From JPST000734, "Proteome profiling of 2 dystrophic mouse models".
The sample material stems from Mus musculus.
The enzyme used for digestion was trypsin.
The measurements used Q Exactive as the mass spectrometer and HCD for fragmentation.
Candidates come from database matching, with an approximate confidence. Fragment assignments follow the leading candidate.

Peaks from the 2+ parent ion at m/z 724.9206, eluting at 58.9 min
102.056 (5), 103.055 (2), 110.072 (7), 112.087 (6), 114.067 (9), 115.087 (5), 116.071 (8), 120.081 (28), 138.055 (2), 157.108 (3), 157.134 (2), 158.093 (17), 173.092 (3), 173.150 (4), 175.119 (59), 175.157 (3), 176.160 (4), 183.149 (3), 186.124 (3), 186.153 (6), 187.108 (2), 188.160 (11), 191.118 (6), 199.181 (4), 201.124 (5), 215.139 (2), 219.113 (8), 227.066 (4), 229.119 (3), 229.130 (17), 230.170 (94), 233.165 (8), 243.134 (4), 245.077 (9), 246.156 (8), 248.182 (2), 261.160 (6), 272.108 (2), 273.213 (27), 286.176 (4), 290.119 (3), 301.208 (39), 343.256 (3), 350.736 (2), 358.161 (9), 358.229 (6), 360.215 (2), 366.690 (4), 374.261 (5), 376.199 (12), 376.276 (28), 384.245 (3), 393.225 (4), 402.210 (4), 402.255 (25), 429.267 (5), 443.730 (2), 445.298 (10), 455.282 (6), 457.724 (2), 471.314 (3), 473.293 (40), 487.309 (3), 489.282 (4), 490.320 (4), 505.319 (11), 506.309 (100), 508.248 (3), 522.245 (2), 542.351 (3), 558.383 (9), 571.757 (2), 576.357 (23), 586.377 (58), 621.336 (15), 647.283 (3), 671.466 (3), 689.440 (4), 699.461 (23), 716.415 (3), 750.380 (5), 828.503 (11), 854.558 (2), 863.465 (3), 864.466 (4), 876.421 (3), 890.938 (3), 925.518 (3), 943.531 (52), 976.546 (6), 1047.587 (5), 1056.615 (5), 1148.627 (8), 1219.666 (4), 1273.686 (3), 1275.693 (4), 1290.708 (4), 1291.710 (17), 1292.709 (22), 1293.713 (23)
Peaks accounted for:
y1+ 175.119
y2+ 246.156
y3+ 393.225
y4+ 506.309
y5+ 621.336
y6+ 750.380
y7+ 863.465
y8+ 976.546
y9+ 1047.587
y10+ 1148.627
b1+ 301.208
b2+ 402.255
b3+ 473.293
b4+ 586.377
b5+ 699.461
b6+ 828.503
b7+ 943.531
b8+ 1056.615
y1-H2O+ 157.108
y1-NH3+ 158.093
y2-NH3+ 229.130
y3-NH3+ 376.199
y4-NH3+ 489.282
y6-H2O++ 366.690
b2-H2O+ 384.245
b3-H2O+ 455.282
b7-H2O+ 925.518
a1+ 273.213
a2+ 374.261
a3+ 445.298
a4+ 558.383
a5+ 671.466
TA internal 173.092
FA-CO internal 191.118
DI-CO internal 201.124
IE-CO internal 215.139
FA internal 219.113
ED-H2O internal 227.066
DI internal 229.119
IF-CO internal 233.165
IE internal 243.134
ED internal 245.077
IF internal 261.160
TAL internal 286.176
IED internal 358.161
E immonium 102.056
R-NH3 immonium 112.087
F immonium 120.081
cleaved tag 230.170
Likeliest peptide: (tmt)-ATALIEDIFAR, probability 99%
Modifications: a TMT 6/10/11-plex tag on the N-terminus
Formula: C63[13C]4H110N15[15N]O19
Calculated monoisotopic mass: 1447.8238 Da
Error: +2.0 ppm
Intensity explained: 73%
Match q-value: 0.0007
Source protein: tRNA dimethylallyltransferase (Trit1, Q80UN9)
Protein positions: 102-112
Precursor neutral mass: 1447.827 Da
Residues the ladder does not order: none